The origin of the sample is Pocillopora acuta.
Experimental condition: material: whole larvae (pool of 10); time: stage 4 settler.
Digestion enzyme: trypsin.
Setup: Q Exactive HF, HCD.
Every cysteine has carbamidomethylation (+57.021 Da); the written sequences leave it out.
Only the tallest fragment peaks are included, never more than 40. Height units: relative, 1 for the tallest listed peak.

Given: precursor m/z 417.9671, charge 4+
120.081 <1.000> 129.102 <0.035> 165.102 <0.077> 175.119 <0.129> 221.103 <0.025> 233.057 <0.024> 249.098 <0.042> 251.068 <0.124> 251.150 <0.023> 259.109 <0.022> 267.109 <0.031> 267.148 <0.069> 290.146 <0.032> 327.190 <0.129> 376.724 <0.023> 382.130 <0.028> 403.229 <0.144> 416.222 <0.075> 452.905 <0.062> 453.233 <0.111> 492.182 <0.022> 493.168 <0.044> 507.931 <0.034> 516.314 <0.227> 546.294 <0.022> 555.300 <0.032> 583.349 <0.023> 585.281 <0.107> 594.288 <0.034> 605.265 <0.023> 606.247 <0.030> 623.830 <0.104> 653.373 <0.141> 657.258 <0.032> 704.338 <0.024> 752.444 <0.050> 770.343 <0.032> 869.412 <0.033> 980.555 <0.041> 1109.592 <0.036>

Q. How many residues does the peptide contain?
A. Its length is 13 residues.

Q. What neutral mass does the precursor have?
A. Taking the proton mass 1.00728 off the m/z and then multiplying by 4 gives 1667.839 Da.

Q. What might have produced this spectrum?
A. FFQHEDIVHLLDR - 0.99

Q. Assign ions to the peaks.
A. 120.08 immonium F; 175.12 y1; 249.10 HE-H2O internal; 251.15 HL internal; 267.11 HE internal; 267.15 a2; 290.15 y2; 327.19 y5^2; 376.72 y6^2; 403.23 y3; 416.22 y10^3; 507.93 y12^3; 516.31 y4; 546.29 y9-H2O^2; 555.30 y9^2; 623.83 y10^2; 653.37 y5; 752.44 y6; 980.56 y8; 1109.59 y9

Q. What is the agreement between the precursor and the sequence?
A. The m/z calculates to 417.9678, so the error is -1.6 ppm.

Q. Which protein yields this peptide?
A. AB hydrolase-1 domain-containing protein (pdam_00011202, A0A3M6TSH4, Pocillopora damicornis), residues 59 to 71.

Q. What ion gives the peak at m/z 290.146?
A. m/z 290.146 represents y2, namely the last 2 residues (DR), charge 1+.

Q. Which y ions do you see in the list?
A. y1, y2, y3, y4, y5, y6, y8, y9, y10 and y12.